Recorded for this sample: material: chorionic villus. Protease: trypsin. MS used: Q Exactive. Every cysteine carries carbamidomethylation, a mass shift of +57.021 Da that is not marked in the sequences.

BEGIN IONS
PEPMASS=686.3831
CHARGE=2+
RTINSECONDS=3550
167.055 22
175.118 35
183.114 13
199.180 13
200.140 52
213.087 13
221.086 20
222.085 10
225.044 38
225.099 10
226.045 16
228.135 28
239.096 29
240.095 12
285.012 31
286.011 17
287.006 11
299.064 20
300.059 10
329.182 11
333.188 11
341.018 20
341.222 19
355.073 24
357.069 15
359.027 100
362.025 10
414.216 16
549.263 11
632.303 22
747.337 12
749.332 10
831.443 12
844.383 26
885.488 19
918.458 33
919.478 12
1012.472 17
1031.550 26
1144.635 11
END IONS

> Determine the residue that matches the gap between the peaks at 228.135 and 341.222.
The gap equals 113.087 and corresponds to leucine or isoleucine (L/I), which has a residue mass of 113.084.

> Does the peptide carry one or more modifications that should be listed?
None to report.

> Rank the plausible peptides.
NLLLSGAQLEASR - 0.99

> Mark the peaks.
y1 175.12
a2 200.14
b2 228.14
internal LSGA 329.18
y3 333.19
b3 341.22
y8 831.44
y9 918.46
y10 1031.55
y11 1144.64

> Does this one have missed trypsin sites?
Zero.

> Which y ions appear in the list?
y1, y3, y8, y9, y10 and y11.

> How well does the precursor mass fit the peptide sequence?
From the calculated m/z, 686.3832, an error of -0.1 ppm follows.

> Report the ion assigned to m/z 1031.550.
The signal at m/z 1031.550 is annotated y10: the last 10 residues (LSGAQLEASR), charge 1+.